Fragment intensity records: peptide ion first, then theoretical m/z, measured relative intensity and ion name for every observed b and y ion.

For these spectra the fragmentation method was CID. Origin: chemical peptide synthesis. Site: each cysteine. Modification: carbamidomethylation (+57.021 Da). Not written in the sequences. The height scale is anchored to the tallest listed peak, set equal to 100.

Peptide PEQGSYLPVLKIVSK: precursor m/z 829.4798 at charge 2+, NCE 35
333.213:6 y3
355.161:15 b3
393.776:1 y7++
412.183:4 b4
446.297:9 y4
499.215:4 b5
574.392:9 y5
623.892:1 y11++
652.403:2 y12++
662.278:9 b6
663.377:7 b12++
687.476:9 y6
712.911:5 b13++
716.432:37 y13++
756.427:5 b14++
775.362:25 b7
780.953:10 y14++
786.545:7 y7
872.415:2 b8
883.598:100 y8
971.483:8 b9
996.682:36 y9
1084.567:11 b10
1159.745:24 y10
1212.662:8 b11
1246.777:10 y11
1303.798:24 y12
1325.746:9 b12
1424.815:13 b13
1431.857:7 y13
1511.847:3 b14

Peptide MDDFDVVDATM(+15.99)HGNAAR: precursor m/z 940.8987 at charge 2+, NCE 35
317.193:3 y3
362.102:14 b3
431.236:7 y4
488.258:38 y5
509.170:7 b4
530.235:7 y10++
579.770:7 y11++
624.197:28 b5
625.316:52 y6
629.304:24 y12++
686.817:10 y13++
697.274:3 b12++
723.265:31 b6
725.784:3 b13++
760.352:48 y14++
772.352:17 y7
782.806:3 b14++
817.865:72 y15++
822.334:17 b7
853.843:3 b16++
873.400:41 y8
875.378:14 y16++
1008.398:3 b9
1059.464:100 y10
1109.446:3 b10
1158.532:62 y11
1256.481:3 b11
1257.600:24 y12
1372.627:10 y13
1393.540:21 b12
1450.561:3 b13
1706.678:10 b16

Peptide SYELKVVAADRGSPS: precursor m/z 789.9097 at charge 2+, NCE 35
251.103:8 b2
380.145:22 b3
380.683:3 y8++
493.229:15 b4
503.257:18 y5
543.799:8 y11++
600.341:13 y12++
616.835:7 b11++
618.284:15 y6
621.324:7 b5
645.346:4 b12++
664.862:5 y13++
689.321:75 y7
720.393:40 b6
737.388:22 b14++
746.394:4 y14++
760.358:60 y8
819.461:22 b7
859.427:100 y9
890.498:14 b8
958.495:98 y10
961.535:8 b9
1076.562:10 b10
1086.590:29 y11
1199.674:7 y12
1232.663:2 b11
1289.685:2 b12
1328.717:1 y13
1376.717:23 b13

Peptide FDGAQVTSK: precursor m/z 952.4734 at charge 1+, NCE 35
320.124:4 b3
335.193:10 y3
391.161:3 b4
434.261:14 y4
519.220:7 b5
562.320:7 y5
618.288:14 b6
633.357:4 y6
690.378:100 y7
719.336:7 b7
805.405:4 y8
806.368:9 b8

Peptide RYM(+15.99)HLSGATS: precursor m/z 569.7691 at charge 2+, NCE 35
207.098:3 y2
320.172:2 b2
359.179:10 b5++
402.695:15 b6++
422.188:21 y5
431.205:29 b7++
467.207:100 b3
491.719:69 y9++
517.248:85 b9++
535.272:4 y6
604.266:10 b4
672.331:5 y7
717.350:21 b5
804.382:17 b6
819.367:3 y8
861.404:3 b7
932.441:16 b8
982.430:3 y9

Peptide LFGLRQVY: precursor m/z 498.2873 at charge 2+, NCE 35
182.081:22 y1
261.160:22 b2
281.150:3 y2
318.181:4 b3
358.216:2 b6++
368.211:2 y6++
407.750:43 b7++
409.208:2 y3
431.265:4 b4
441.745:6 y7++
565.309:12 y4
587.366:3 b5
678.393:4 y5
715.425:7 b6
735.415:100 y6
814.493:63 b7
882.483:6 y7

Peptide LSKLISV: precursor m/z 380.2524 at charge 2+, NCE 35
118.086:14 y1
201.123:41 b2
205.118:72 y2
318.202:6 y3
321.713:10 b6++
329.218:5 b3
431.286:4 y4
442.302:13 b4
555.386:84 b5
559.381:100 y5
642.419:56 b6
646.413:82 y6

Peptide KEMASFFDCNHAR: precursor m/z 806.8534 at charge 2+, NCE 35
246.156:4 y2
258.145:6 b2
383.215:7 y3
389.185:6 b3
460.222:12 b4
478.713:1 b8++
497.258:7 y4
533.730:4 y8++
547.254:8 b5
558.728:1 b9++
577.246:8 y9++
612.764:7 y10++
657.289:100 y5
678.285:39 y11++
684.279:2 b11++
694.323:17 b6
719.798:2 b12++
742.806:72 y12++
772.315:45 y6
841.391:13 b7
919.384:67 y7
956.418:67 b8
1066.452:47 y8
1116.449:2 b9
1153.484:56 y9
1224.521:28 y10
1230.492:3 b10
1355.562:23 y11
1367.551:6 b11
1438.588:9 b12
1484.604:9 y12

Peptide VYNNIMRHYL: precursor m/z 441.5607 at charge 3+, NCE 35
132.102:3 y1
263.139:10 b2
295.165:3 y2
360.187:1 y5++
432.224:29 y3
473.750:5 y7++
514.758:5 b8++
530.771:100 y8++
596.290:6 b9++
604.309:3 b5
612.303:67 y9++
719.366:2 y5

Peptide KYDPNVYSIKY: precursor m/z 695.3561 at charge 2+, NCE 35
292.166:5 b2
310.176:16 y2
407.193:46 b3
423.260:3 y3
443.737:1 y7++
484.230:4 b8++
492.263:10 y8++
504.245:2 b4
510.292:11 y4
540.772:1 b9++
549.777:2 y9++
604.819:4 b10++
618.288:4 b5
631.309:3 y10++
673.356:30 y5
717.357:24 b6
772.424:3 y6
880.420:17 b7
886.467:2 y7
967.452:17 b8
983.520:100 y8
1080.536:99 b9
1098.547:24 y9
1208.631:7 b10
1261.610:33 y10

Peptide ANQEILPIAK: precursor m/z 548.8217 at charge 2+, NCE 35
186.087:5 b2
218.150:3 y2
314.146:13 b3
331.234:1 y3
428.287:100 y4
443.188:25 b4
456.282:77 y8++
513.303:7 y9++
541.371:69 y5
556.273:10 b5
654.455:62 y6
669.357:50 b6
783.497:51 y7
879.493:6 b8
911.556:18 y8
950.531:9 b9